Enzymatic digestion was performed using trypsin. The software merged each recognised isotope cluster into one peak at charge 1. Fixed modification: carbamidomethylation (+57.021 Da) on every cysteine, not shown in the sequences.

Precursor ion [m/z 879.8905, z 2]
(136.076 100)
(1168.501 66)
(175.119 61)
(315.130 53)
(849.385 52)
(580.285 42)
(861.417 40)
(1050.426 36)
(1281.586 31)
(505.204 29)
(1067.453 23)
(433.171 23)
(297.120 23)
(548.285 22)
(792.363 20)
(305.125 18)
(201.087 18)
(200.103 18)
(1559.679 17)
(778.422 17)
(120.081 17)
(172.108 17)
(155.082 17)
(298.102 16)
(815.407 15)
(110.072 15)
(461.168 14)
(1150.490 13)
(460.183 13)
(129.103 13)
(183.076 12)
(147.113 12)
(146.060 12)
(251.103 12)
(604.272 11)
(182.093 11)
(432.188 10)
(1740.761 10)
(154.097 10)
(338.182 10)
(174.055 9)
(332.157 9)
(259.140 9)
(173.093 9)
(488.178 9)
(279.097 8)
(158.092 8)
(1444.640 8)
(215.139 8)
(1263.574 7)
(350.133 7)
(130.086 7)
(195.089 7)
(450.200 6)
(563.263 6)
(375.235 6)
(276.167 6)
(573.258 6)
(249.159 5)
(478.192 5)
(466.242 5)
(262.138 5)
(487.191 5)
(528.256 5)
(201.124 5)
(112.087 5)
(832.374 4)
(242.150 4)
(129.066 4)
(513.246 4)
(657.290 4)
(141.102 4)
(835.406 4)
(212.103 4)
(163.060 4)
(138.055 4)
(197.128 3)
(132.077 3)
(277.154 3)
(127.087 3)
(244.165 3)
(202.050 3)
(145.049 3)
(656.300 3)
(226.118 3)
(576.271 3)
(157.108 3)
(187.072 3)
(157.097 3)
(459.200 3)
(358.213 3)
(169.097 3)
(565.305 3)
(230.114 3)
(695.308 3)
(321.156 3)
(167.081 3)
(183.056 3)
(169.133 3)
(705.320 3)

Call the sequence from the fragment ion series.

For the precursor at m/z 879.8905 in charge state 2+, the neutral mass is 1757.766 Da.

Stepping through the y ions from the C-terminus, beginning from water plus a proton (19.018):
y1 175.119: +156.101 = R
y2 338.182: +163.063 = Y
y3 466.242: +128.060 = Q
y4 580.285: +114.043 = N
y5 695.308: +115.023 = D
y6 792.363: +97.055 = P
y7 849.385: +57.022 = G
y? 1067.453: +218.068 = perhaps A + M(+15.99), or M + S (order unknown)
y? 1168.501: +101.048 = T
y? 1281.586: +113.085 = L/I
y? 1444.640: +163.054 = Y
y? 1559.679: +115.039 = D
Going from the last y ion to the whole peptide (MH+): 199.09 = perhaps A + Q (order unknown)

The b series is read from the N-terminus and starts from a proton (1.007):
b2 200.103: +199.096 = perhaps A + Q (order unknown)
b3 315.130: +115.027 = D
b4 478.192: +163.062 = Y

These steps get as far as (199.096 Da)DYLT(218.068 Da)GPDNQYR, leaving the gaps open. I and L are not distinguished.

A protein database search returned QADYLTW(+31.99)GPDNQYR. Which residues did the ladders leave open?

199.096 = QA (calculated 199.096)
218.068 = W(+31.99) (calculated 218.069)
The whole peptide comes to 1757.765 Da, against 1757.766 measured.

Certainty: probable, 90%
Assignments: 112.09 (R-NH3 immonium), 127.09 (internal GP-CO), 136.08 (Y immonium), 155.08 (internal GP), 157.11 (y1-H2O+), 158.09 (y1-NH3+), 172.11 (a2+), 175.12 (y1+), 182.09 (b2-H2O+), 183.08 (b2-NH3+), 187.07 (internal AD), 197.13 (internal LT-H2O), 200.10 (b2+), 215.14 (internal LT), 249.16 (internal YL-CO), 251.10 (internal DY-CO), 277.15 (internal YL), 279.10 (internal DY), 297.12 (b3-H2O+), 298.10 (b3-NH3+), 315.13 (b3+), 321.16 (y2-NH3+), 338.18 (y2+), 350.13 (internal ADY), 450.20 (a4+), 460.18 (b4-H2O+), 461.17 (b4-NH3+), 466.24 (y3+), 478.19 (b4+), 488.18 (internal W(+31.99)GPD), 563.26 (y4-NH3+), 580.29 (y4+), 695.31 (y5+), 792.36 (y6+), 849.39 (y7+), 1050.43 (y8-NH3+), 1067.45 (y8+), 1150.49 (y9-H2O+), 1168.50 (y9+), 1263.57 (y10-H2O+), 1281.59 (y10+), 1444.64 (y11+), 1559.68 (y12+)